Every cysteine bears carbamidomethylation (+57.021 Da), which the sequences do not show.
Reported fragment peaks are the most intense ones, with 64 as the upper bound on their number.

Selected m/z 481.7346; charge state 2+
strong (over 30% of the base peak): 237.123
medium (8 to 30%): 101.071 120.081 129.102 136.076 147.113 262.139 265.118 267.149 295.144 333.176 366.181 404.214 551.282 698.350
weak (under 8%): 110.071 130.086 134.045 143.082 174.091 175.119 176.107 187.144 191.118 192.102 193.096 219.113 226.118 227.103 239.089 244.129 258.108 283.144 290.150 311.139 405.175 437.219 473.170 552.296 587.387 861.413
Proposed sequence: TYFFAADK
Reliability: 99%
Mods: none
Monoisotopic mass: 961.4545 Da
Error: +0.1 ppm
Backbone bonds with an ion: 7 of 7
From protein: Stromelysin-2 (MMP10, P09238)
Location: 399-406
Organism: Homo sapiens
Order taken from the database: none
Explained peaks: 147.113 [y1], 262.139 [y2], 333.176 [y3], 404.214 [y4], 551.282 [y5], 698.350 [y6], 861.413 [y7], 265.118 [b2], 129.102 [y1-H2O], 130.086 [y1-NH3], 244.129 [y2-H2O], 237.123 [a2], 143.082 [internal-AA], 191.118 [internal-FA-CO], 219.113 [internal-FA], 258.108 [internal-AAD], 267.149 [internal-FF-CO], 283.144 [internal-YF-CO], 290.150 [internal-FAA], 295.144 [internal-FF], 311.139 [internal-YF], 366.181 [internal-FFA], 405.175 [internal-FAAD], 437.219 [internal-FFAA], 120.081 [imm(F)], 136.076 [imm(Y)]

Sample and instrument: Origin (species): Homo sapiens. Proteolysis was carried out with trypsin. The peptide ions were fragmented by HCD.